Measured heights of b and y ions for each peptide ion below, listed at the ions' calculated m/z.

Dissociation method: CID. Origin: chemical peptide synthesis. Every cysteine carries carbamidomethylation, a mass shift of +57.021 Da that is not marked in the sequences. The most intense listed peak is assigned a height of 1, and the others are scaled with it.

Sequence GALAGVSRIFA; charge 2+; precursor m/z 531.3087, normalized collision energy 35
972.5625 = 0.02 <b10>
825.4941 = 0.97 <b9>
820.4676 = 0.14 <y8>
749.4304 = 0.38 <y7>
712.4100 = 0.17 <b8>
692.4090 = 0.11 <y6>
593.3406 = 0.39 <y5>
556.3090 = 0.04 <b7>
506.3085 = 0.10 <y4>
502.7980 = 0.05 <y10++>
486.7849 = 1.00 <b10++>
469.2769 = 0.23 <b6>
467.2794 = 0.06 <y9++>
413.2507 = 0.22 <b9++>
410.7374 = 0.03 <y8++>
370.2085 = 0.05 <b5>
356.7086 = 0.11 <b8++>
350.2074 = 0.05 <y3>
313.1870 = 0.10 <b4>
242.1499 = 0.07 <b3>
237.1234 = 0.34 <y2>

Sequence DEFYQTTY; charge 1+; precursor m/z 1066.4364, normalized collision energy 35
885.3625 = 1.00 <b7>
822.3668 = 0.12 <y6>
784.3148 = 0.72 <b6>
683.2672 = 0.38 <b5>
675.2985 = 0.15 <y5>
555.2086 = 0.20 <b4>
512.2351 = 0.15 <y4>
392.1452 = 0.19 <b3>
384.1765 = 0.01 <y3>

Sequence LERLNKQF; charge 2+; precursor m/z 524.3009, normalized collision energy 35
882.5156 = 0.02 <b7>
805.4679 = 0.02 <y6>
754.4570 = 0.66 <b6>
626.3621 = 0.11 <b5>
512.3191 = 0.04 <b4>
467.7589 = 0.08 <y7++>
441.7614 = 1.00 <b7++>
422.2398 = 0.04 <y3>
403.2376 = 0.22 <y6++>
399.2350 = 0.07 <b3>
377.7321 = 0.09 <b6++>
294.1448 = 0.09 <y2>
243.1339 = 0.02 <b2>
166.0863 = 0.05 <y1>

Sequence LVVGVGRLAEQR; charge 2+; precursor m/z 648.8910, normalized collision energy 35
1122.6630 = 0.16 <b11>
994.6044 = 1.00 <b10>
985.5538 = 0.02 <y9>
928.5323 = 0.01 <y8>
865.5618 = 0.07 <b9>
829.4639 = 0.02 <y7>
794.5247 = 0.03 <b8>
681.4406 = 0.06 <b7>
616.3413 = 0.21 <y5>
592.3489 = 0.07 <y11++>
542.8147 = 0.07 <y10++>
503.2572 = 0.06 <y4>
493.2805 = 0.04 <y9++>
468.3181 = 0.02 <b5>
464.7698 = 0.02 <y8++>
432.2201 = 0.03 <y3>
415.2356 = 0.02 <y7++>
397.7660 = 0.02 <b8++>
369.2496 = 0.04 <b4>
341.2239 = 0.02 <b7++>
303.1775 = 0.53 <y2>
213.1598 = 0.05 <b2>